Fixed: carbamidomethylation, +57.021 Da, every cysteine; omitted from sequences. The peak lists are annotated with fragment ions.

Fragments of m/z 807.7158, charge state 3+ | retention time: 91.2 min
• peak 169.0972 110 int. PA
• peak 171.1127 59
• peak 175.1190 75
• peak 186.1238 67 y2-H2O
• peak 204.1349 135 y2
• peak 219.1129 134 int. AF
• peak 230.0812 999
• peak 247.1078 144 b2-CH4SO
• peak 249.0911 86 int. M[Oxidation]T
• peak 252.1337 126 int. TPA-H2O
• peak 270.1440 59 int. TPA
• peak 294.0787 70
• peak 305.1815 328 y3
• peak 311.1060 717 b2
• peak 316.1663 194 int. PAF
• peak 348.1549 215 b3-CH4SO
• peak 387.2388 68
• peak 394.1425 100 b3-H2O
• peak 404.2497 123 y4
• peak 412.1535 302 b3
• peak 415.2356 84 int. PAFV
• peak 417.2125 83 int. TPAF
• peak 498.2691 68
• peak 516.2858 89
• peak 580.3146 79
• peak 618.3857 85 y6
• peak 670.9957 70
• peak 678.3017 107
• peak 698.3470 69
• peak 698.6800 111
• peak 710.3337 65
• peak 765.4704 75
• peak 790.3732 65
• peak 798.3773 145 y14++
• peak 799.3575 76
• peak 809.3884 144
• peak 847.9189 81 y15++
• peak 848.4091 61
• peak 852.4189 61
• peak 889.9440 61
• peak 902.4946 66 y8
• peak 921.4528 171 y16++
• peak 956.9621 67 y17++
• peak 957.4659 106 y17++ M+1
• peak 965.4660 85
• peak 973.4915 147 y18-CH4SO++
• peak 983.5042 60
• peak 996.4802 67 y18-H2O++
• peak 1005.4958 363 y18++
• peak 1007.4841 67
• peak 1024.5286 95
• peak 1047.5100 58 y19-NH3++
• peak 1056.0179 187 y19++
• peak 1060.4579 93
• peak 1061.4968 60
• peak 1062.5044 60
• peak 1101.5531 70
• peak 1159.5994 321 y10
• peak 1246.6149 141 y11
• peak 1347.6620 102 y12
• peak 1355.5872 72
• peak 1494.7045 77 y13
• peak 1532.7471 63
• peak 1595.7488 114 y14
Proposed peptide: YM[Oxidation]TPAFVTM[Oxidation]TSPCHFTLVTGK, firm
Modifications: oxidation on M2 and oxidation on M9
Precursor error: +1.7 ppm
Backbone bonds with an ion: 15 of 20
Measured neutral mass: 2420.126 Da
Residues the ladder does not order: Y1-M2, P12-C13, H14-F15, T16-L17, G20-K21

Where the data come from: Proteolysis was carried out with trypsin.